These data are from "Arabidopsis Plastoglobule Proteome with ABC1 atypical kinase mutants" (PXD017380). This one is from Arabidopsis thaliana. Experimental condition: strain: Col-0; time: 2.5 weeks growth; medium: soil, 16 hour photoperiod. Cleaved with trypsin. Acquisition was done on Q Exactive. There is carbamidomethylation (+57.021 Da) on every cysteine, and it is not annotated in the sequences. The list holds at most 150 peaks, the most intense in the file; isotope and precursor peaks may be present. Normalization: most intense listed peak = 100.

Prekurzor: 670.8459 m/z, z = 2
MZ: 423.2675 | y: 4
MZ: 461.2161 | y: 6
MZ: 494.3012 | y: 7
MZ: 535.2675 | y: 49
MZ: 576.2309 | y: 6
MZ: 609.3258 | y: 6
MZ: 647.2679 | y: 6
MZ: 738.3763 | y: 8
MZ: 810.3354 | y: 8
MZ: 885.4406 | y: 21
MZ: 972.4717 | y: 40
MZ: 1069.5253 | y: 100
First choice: ASIPSFEDAYLK (0.99)
Calculated mass: 1339.6660 Da | Precursor mass error: +8.4 ppm | Backbone bonds with an ion: 7 of 11 | Taxon: Arabidopsis thaliana | Observed mass: 1339.677 Da
Matched peaks:
- 423.2675: y3
- 494.3012: y4
- 609.3258: y5
- 738.3763: y6
- 885.4406: y7
- 972.4717: y8
- 1069.5253: y9
- 535.2675: y9++
- 576.2309: PSFED internal
- 647.2679: PSFEDA internal